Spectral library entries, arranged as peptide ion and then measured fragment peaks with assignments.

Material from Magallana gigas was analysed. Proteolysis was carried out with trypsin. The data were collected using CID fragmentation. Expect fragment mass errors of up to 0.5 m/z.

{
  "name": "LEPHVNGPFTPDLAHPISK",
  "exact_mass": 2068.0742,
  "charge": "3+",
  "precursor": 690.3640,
  "msms": [[610.02, 100, "y17^3"], [489.57, 23, "y9^2"], [604.12, 17], [914.13, 13, "y17^2"], [914.79, 13], [977.61, 12, "y9"], [681.22, 11], [813.73, 9, "b15^2"], [678.92, 7], [1092.55, 6, "b10"], [978.58, 6], [444.43, 6, "y4"], [747.42, 6], [748.17, 5], [581.36, 5, "y5"], [797.61, 5], [540.14, 4], [652.47, 4, "y6"], [682.03, 4], [1093.58, 3, "b10 M+1"], [673.12, 3], [804.58, 3, "b15-H2O^2"], [576.42, 3, "b5"], [538.09, 3], [672.34, 3, "b6-H2O"], [905.58, 3], [865.70, 3, "y16^2"], [547.11, 3], [814.51, 3], [796.93, 2, "y15^2"], [850.52, 2], [1074.53, 2], [678.13, 2], [676.12, 2], [991.66, 2, "b9"], [738.73, 2], [653.46, 2, "y6 M+1"], [918.84, 2], [832.49, 2], [577.52, 2], [633.30, 2], [736.68, 2], [669.70, 2], [904.96, 2], [490.48, 2], [611.32, 2], [480.37, 2], [962.27, 2], [880.49, 2], [235.27, 2], [765.56, 2], [243.19, 2], [646.63, 2], [854.03, 2], [851.54, 2], [744.68, 1], [383.52, 1], [661.81, 1], [906.31, 1], [979.57, 1], [1075.63, 1], [917.62, 1], [705.33, 1], [524.22, 1]]
}
Estimated confidence: 0.99

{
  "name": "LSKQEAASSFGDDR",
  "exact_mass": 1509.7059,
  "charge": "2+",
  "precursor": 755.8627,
  "msms": [[656.05, 100, "y12^2"], [747.09, 90, "p-H2O^2"], [783.38, 81, "y7"], [1221.51, 74, "b12"], [925.47, 70, "y9"], [854.43, 68, "y8"], [1054.51, 63, "y10"], [290.19, 56, "y2"], [1182.51, 50, "y11"], [728.44, 46, "b7"], [696.33, 43, "y6"], [738.45, 39], [1165.52, 34, "y11-NH3"], [699.54, 32, "y13^2"], [1222.57, 30, "b12 M+1"], [457.34, 27, "b4"], [737.76, 25], [657.42, 24, "b6"], [609.34, 23, "y5"], [1336.49, 22], [1055.58, 21, "y10 M+1"], [1183.57, 20, "y11 M+1"], [926.48, 19, "y9 M+1"], [815.41, 18, "b8"], [855.46, 17, "y8 M+1"], [462.31, 16, "y4"], [586.45, 15, "b5"], [784.43, 15, "y7 M+1"], [1049.47, 14, "b10"], [739.12, 14], [729.49, 12, "b7 M+1"], [724.53, 12], [1166.54, 11, "y11-NH3 M+1"], [723.78, 11], [647.29, 10], [1337.70, 10], [743.79, 10], [1203.47, 10], [1036.53, 9, "y10-H2O"], [902.45, 9, "b9"], [1164.47, 9, "y11-H2O"], [697.40, 9, "y6 M+1"], [618.98, 9], [711.54, 8], [439.41, 8, "b4-H2O"], [734.13, 8], [740.87, 8], [640.42, 7, "b6-NH3"], [691.31, 7], [569.43, 7, "b5-NH3"], [1021.49, 7, "a10"], [329.16, 7, "b3"], [528.39, 6], [639.43, 6, "b6-H2O"], [1204.57, 6], [748.04, 6], [568.32, 6, "b5-H2O"], [797.46, 5, "b8-H2O"], [690.47, 5, "y13-H2O^2"], [734.80, 5], [710.51, 5, "b7-H2O"], [693.46, 5], [610.48, 5, "y5 M+1"], [638.50, 5]]
}
Estimated confidence: 0.99